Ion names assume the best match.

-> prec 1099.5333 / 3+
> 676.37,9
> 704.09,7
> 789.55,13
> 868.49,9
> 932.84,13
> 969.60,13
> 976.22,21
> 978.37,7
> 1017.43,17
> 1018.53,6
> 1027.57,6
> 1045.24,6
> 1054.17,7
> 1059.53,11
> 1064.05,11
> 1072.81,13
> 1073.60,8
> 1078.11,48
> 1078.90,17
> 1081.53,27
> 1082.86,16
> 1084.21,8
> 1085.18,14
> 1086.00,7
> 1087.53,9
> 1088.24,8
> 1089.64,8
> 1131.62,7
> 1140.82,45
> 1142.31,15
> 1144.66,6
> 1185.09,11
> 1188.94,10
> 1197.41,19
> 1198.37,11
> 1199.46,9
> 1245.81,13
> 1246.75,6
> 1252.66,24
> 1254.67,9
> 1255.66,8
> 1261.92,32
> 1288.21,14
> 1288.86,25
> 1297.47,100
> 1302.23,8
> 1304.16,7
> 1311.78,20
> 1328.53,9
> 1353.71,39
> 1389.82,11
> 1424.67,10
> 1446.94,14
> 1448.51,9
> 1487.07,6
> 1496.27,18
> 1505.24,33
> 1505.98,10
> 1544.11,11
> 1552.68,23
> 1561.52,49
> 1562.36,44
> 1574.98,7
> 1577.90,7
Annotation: y22++ (1297.47); b28++ (1561.52); y19++ (1140.82); y23++ (1353.71); b27++ (1505.24); y21++ (1261.92); y16++ (976.22); y20++ (1197.41); b10+ (1017.43); y25++ (1446.94); b23-H2O++ (1245.81); y6+ (789.55); y15++ (932.84); b23++ (1254.67); y5+ (676.37); b26++ (1448.51); b24-H2O++ (1302.23); y19-H2O++ (1131.62); y27++ (1577.90); b7+ (704.09); b10+ isotope (1018.53)
Peptide call: AAFDDAIAELDTLSEESYKDSTLIM[Oxidation]QLLR, carrying a sodium ion in place of a proton (+21.982 Da) at an undetermined site 0.90
Protein match: 14-3-3 protein epsilon (YWHAE, P62258) | Residues: 197-225 | Protein's organism: Homo sapiens

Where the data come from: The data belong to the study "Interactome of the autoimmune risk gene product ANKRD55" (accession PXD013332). This one is from Homo sapiens. Experimental condition: strain: HEK293; material: cells; genotype: overexpression of FLAG-ANKRD55 isoform 001; extract: total protein extract, FLAG immunoprecipitate; method: nanoLC-MS/MS, LTQ Orbitrap XL, DDA CID. The proteins were cleaved with trypsin. Fragmentation method: CID. Low-resolution MS/MS; allow 0.5 m/z on fragment masses.